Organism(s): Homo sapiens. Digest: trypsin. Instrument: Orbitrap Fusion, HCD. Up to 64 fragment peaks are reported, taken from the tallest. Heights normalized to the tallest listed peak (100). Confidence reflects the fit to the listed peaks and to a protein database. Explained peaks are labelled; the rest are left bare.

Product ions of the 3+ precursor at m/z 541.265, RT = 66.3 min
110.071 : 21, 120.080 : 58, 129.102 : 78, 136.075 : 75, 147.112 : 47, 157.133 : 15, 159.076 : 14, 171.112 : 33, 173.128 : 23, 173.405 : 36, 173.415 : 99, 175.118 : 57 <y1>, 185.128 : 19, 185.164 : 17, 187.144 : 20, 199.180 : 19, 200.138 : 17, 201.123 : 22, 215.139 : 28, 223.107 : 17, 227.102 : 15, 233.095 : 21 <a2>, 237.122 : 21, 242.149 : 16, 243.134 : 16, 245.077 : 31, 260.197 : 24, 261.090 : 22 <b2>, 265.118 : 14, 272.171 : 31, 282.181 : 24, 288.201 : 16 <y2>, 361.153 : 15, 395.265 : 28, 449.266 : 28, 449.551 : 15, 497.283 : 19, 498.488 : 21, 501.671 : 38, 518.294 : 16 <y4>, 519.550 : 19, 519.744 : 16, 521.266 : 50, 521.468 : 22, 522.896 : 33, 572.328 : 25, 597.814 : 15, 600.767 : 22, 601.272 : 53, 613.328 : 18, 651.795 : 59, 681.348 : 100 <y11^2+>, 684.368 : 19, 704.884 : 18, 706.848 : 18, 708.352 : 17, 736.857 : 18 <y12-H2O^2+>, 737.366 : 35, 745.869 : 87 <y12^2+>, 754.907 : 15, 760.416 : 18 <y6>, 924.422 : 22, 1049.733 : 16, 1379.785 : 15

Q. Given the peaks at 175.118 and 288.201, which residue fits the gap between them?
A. Spacing 113.083 -> leucine or isoleucine (L/I), residue mass 113.084.

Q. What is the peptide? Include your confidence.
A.
* MEDETQKELETLR, probability 0.99